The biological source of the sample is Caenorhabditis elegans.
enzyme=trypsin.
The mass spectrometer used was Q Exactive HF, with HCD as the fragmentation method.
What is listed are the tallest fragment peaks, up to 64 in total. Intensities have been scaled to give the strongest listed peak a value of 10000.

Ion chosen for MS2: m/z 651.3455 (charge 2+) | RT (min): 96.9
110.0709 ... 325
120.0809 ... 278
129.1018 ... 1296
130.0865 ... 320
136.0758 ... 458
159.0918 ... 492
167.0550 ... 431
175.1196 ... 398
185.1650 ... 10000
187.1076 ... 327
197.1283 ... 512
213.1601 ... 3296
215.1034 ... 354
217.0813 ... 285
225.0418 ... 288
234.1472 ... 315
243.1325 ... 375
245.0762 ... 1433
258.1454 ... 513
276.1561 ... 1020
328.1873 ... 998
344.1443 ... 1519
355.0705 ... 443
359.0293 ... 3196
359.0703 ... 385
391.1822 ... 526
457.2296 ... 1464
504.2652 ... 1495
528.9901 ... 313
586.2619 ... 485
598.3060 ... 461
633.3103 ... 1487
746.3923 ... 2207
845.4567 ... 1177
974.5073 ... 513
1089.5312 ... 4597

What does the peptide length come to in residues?
It has 11 residues.

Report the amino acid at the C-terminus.
K (lysine).

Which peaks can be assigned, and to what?
y2 276.16, y3 391.18, y4 504.27, y5 633.31, y6 746.39, y7 845.46, y8 974.51, y9 1089.53, b2 213.16, b3 328.19, b4 457.23, y1-H2O 129.10, y1-NH3 130.09, y2-H2O 258.15, a2 185.17, int VD-CO 187.11, int VD 215.10, int DE-CO 217.08, int IE 243.13, int DE 245.08, int VDE 344.14

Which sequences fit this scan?
- LVDEVIELDEK - 0.99

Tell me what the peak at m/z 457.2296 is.
You are looking at b4 at m/z 457.2296, which corresponds to the first 4 residues (LVDE), charge 1+.